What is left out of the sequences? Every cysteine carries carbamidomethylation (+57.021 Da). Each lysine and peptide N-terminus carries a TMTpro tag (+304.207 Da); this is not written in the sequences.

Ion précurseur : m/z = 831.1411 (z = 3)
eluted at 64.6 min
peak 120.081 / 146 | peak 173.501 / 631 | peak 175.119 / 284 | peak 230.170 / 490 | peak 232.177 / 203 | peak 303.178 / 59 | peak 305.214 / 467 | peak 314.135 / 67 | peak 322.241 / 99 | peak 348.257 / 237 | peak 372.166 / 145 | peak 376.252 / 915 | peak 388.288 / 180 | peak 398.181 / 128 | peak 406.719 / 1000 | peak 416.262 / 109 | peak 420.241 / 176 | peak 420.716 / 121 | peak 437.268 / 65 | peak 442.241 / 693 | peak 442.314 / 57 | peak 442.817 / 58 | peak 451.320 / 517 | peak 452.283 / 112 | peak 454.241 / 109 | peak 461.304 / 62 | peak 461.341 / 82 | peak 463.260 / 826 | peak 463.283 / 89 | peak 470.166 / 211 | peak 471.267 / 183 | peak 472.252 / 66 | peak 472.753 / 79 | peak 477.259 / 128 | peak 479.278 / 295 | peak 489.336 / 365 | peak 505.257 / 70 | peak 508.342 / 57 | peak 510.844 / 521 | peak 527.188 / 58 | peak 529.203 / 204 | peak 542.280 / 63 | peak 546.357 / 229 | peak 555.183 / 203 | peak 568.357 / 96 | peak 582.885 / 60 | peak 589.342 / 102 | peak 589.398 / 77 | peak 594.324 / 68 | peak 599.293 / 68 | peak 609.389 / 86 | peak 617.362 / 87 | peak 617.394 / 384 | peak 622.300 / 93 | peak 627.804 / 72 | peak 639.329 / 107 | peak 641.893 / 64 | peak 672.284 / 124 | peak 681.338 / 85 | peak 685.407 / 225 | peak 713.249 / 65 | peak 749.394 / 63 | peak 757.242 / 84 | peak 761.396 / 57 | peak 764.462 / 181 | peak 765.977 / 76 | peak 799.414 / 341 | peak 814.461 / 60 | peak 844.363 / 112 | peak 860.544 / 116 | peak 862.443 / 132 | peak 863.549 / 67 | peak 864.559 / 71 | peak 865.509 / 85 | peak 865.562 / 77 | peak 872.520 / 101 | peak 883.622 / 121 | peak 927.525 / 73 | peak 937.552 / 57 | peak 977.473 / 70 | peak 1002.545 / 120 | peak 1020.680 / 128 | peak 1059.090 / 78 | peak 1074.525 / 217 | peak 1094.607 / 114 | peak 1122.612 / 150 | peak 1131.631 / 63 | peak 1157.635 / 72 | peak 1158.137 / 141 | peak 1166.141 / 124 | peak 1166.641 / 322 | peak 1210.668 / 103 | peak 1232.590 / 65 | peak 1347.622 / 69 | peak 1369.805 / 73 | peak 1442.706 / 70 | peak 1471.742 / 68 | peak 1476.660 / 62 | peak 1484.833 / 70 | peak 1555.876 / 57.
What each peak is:
451.32: y1+
883.62: y2+
442.31: y2++
1020.68: y3+
510.84: y3++
568.36: y4++
641.89: y5++
1369.81: y6+
685.41: y6++
1484.83: y7+
1555.88: y8+
376.25: b1+
489.34: b2+
546.36: b3+
617.39: b4+
764.46: b5+
865.51: b6+
1122.61: b9+
1471.74: b12+
348.26: a1+
461.34: a2+
589.40: a4+
120.08: immonium F
305.21: tag ion
442.82: y2++ M+1
Possible peptides:
  AIGAFTAADSFDHKK (99%)
Formula: C95[13C]21H182N22[15N]6O31
Mass error: -1.5 ppm
Matched intensity: 32%
Backbone bonds with an ion: 14 of 14
Protein: Parvalbumin alpha (Pvalb, P02625)
Protein positions: 15-29
Taxon: Rattus norvegicus
Neutral mass: 2490.401 Da
Residues whose order the peaks leave open: none

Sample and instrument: Derived from Rattus norvegicus. Sample conditions: material: whole brain. The digesting enzyme was trypsin. Spectra were recorded on Orbitrap Fusion using HCD fragmentation.